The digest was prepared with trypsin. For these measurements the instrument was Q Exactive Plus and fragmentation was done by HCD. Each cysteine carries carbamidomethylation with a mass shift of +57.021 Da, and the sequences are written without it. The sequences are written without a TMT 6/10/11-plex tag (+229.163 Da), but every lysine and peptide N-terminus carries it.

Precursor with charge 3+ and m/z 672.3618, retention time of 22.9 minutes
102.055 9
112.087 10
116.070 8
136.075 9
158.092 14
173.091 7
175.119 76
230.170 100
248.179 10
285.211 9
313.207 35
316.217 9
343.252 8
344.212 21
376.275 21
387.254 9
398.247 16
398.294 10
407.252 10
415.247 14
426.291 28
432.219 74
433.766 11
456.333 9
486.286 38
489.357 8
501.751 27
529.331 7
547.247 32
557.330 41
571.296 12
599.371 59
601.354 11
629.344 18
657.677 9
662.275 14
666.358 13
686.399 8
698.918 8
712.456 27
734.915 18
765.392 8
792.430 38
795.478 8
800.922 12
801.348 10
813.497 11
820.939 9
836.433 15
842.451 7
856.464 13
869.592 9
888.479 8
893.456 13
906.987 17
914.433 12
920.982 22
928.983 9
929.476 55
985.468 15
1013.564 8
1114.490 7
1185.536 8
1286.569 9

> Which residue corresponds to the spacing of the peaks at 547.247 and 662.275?
Delta = 115.028; match: aspartate (D) (residue mass 115.027).

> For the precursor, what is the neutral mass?
M = (m/z − 1.00728) × 3 = 2014.064 Da.

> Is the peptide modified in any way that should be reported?
None to report.

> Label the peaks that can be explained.
175.119 = y1 | 432.219 = y4 | 547.247 = y5 | 662.275 = y6 | 501.751 = y9 2+ | 765.392 = y14 2+ | 800.922 = y15 2+ | 836.433 = y16 2+ | 344.212 = b1 | 415.247 = b2 | 486.286 = b3 | 599.371 = b4 | 712.456 = b5 | 813.497 = b6 | 1013.564 = b8 | 734.915 = b12 2+ | 792.430 = b13 2+ | 820.939 = b14 2+ | 856.464 = b15 2+ | 920.982 = b16 2+ | 158.092 = y1-NH3 | 801.348 = y7-NH3 | 914.433 = y8-NH3 | 985.468 = y9-NH3 | 1114.490 = y10-NH3 | 1185.536 = y11-NH3 | 795.478 = b6-H2O | 316.217 = a1 | 387.254 = a2 | 666.358 = p-H2O 3+ | 173.091 = internal TA | 102.055 = E immonium | 112.087 = R-NH3 immonium | 230.170 = cleaved tag

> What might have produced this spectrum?
1. NAALLTAEALRDDGAER, 99%

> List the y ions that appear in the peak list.
y1, y4, y5, y6, y9, y14, y15 and y16.

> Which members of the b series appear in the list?
b1, b2, b3, b4, b5, b6, b8, b12, b13, b14, b15 and b16.

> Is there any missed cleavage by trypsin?
n = 1; after R11.